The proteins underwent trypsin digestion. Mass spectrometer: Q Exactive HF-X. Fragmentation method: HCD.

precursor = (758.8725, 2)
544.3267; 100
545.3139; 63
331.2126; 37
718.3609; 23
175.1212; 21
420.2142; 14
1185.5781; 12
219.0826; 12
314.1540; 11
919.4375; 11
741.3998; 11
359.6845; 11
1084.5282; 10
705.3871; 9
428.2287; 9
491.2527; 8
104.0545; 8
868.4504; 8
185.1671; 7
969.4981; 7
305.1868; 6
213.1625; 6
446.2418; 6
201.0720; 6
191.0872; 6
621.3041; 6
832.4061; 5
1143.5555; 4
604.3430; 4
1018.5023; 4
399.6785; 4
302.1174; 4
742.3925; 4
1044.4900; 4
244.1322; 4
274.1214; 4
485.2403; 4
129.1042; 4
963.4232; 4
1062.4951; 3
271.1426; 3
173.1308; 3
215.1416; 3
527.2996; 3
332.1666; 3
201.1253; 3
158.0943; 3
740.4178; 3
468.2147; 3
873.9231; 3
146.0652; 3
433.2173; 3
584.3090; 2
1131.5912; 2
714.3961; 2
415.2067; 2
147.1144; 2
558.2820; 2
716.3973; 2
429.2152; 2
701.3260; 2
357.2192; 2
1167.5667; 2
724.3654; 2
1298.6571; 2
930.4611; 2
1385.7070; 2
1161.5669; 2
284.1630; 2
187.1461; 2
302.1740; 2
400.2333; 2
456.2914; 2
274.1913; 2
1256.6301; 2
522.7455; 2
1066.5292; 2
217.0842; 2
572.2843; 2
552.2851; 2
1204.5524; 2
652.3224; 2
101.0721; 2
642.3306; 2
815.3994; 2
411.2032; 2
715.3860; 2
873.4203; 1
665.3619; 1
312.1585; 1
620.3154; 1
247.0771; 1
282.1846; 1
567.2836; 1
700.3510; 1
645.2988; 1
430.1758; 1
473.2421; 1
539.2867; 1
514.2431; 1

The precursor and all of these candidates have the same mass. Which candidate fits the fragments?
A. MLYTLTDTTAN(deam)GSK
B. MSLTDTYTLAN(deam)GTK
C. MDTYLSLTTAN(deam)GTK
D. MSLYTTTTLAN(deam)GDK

B, peptide MSLTDTYTLAN(deam)GTK. Per candidate, the matched b and y ions number 2 for A, 14 for B, 6 for C and 6 for D.

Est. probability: 99%
Peaks accounted for: 104.05 (immonium M), 129.10 (y1-H2O), 147.11 (y1), 191.09 (a2), 201.07 (b2-H2O), 219.08 (b2), 284.16 (int SLT-H2O), 302.17 (int SLT), 305.19 (y3), 314.15 (b3-H2O), 332.17 (b3), 415.21 (b4-H2O), 420.21 (y4), 433.22 (b4), 473.24 (y5-H2O), 491.25 (y5), 604.34 (y6), 705.39 (y7), 868.45 (y8), 969.50 (y9), 1066.53 (y10-H2O), 1084.53 (y10), 1167.57 (y11-H2O), 1185.58 (y11), 1298.66 (y12), 1385.71 (y13)